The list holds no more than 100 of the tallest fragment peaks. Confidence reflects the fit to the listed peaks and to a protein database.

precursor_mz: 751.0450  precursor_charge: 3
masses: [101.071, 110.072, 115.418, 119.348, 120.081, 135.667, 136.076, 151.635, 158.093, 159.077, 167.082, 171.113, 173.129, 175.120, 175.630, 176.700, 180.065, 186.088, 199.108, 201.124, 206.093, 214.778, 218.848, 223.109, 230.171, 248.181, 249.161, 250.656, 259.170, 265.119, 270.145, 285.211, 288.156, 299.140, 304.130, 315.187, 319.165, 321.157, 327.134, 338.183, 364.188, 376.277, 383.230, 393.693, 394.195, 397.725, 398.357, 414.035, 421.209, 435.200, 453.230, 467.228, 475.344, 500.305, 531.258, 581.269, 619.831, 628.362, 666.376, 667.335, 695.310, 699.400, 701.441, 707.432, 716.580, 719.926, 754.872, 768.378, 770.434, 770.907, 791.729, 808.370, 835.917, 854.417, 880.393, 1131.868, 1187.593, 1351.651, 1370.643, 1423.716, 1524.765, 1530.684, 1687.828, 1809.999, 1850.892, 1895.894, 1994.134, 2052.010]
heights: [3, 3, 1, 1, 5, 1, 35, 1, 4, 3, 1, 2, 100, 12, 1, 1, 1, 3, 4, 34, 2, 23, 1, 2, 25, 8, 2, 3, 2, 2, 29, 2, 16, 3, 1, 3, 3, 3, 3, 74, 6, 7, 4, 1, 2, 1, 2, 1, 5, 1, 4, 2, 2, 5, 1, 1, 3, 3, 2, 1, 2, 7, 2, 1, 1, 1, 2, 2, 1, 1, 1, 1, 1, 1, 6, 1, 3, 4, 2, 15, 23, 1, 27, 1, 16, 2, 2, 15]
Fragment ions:
m/z 175.120: y1+ +R
m/z 338.183: y2+ +Y
m/z 581.269: y4+ +QD
m/z 695.310: y5+ +N
m/z 880.393: y7+ +GQ
m/z 1423.716: y10+ +GEK[TMT6plex]
m/z 1524.765: y11+ +T
m/z 1687.828: y12+ +Y
m/z 1850.892: y13+ +Y
m/z 201.124: b2+ +SI
m/z 288.156: b3+ +S
m/z 158.093: y1-NH3+
m/z 321.157: y2-NH3+
m/z 435.200: y3-H2O+
m/z 270.145: b3-H2O+
m/z 383.230: b4-H2O+
m/z 173.129: a2+
m/z 159.077: internal-TG
m/z 186.088: internal-GQ
m/z 265.119: internal-YT
m/z 299.140: internal-YY-CO
m/z 327.134: internal-YY
m/z 364.188: internal-SLY
m/z 101.071: Q immonium
m/z 136.076: Y immonium
m/z 230.171: whole tag
Match: SISLYYTGEK[TMT6plex]GQNQDYR (99%)
Modified residues: a TMT 6/10/11-plex tag on K10
Chemical formula: C96[13C]4H152N25[15N]O33
Calculated monoisotopic mass: 2250.1120 Da
Explained intensity: 72%
Cleavages seen: 11 of 16
Protein match: Nucleolin (NCL, P19338)
Residues: 458-474

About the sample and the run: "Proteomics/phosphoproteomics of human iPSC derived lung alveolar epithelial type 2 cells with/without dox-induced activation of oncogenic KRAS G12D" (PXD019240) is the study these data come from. Species of origin: Homo sapiens. Sample details: strain: iPSC line with NKX2-1 GFP and SFTPC tdTomato reporters; material: iPSC-derived alveolar epithelial type 2 cells; genotype: doxycycline-inducible KRAS G12D in AAVS1; extract: whole proteome; tmt mix: doxycycline vs vehicle. Digestion: trypsin. Data were collected on Q Exactive HF-X. Fragment m/z values are singly charged equivalents where a charge could be assigned, and as recorded otherwise.